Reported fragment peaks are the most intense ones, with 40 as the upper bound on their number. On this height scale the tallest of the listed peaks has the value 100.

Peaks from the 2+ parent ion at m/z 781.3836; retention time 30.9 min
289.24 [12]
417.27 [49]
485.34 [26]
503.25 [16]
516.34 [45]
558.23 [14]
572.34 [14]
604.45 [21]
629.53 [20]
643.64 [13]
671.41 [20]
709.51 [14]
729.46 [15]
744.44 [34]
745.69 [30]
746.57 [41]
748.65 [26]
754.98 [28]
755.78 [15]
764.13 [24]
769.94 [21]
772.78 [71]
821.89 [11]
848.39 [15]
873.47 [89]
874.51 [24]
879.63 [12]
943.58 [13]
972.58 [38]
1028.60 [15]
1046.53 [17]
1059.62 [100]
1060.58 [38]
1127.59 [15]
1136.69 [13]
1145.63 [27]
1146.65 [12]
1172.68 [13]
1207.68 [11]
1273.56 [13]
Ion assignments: 289.24 (y2), 417.27 (y3), 485.34 (b6-H2O), 503.25 (b6), 516.34 (y4), 572.34 (b7-H2O), 629.53 (y5), 671.41 (b8-H2O), 709.51 (y13++), 744.44 (y6), 772.78 (p-H2O++), 873.47 (y7), 874.51 (y7 isotope), 972.58 (y8), 1028.60 (b11-H2O), 1046.53 (b11), 1059.62 (y9), 1060.58 (y9 isotope), 1127.59 (b12-H2O), 1145.63 (b12), 1146.65 (b12 isotope), 1172.68 (y10), 1273.56 (b13)
Ranking:
1) SGMGGLSVEDLVQNR (0.99)
Modified residues: none; Molecular formula: C63H108N20O24S; Theoretical neutral mass: 1560.7566 Da; Matched intensity: 69%; Backbone bonds with an ion: 10 of 14; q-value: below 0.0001; Observed mass: 1560.753 Da; Order not fixed by the main ion series: S1-G2, M3-G5, N14-R15

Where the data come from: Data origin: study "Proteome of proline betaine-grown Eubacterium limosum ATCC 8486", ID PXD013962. Source organism: Eubacterium limosum. The proteins were cleaved with trypsin. The mass spectrometer was Orbitrap Fusion. Low-resolution MS/MS; allow 0.5 m/z on fragment masses.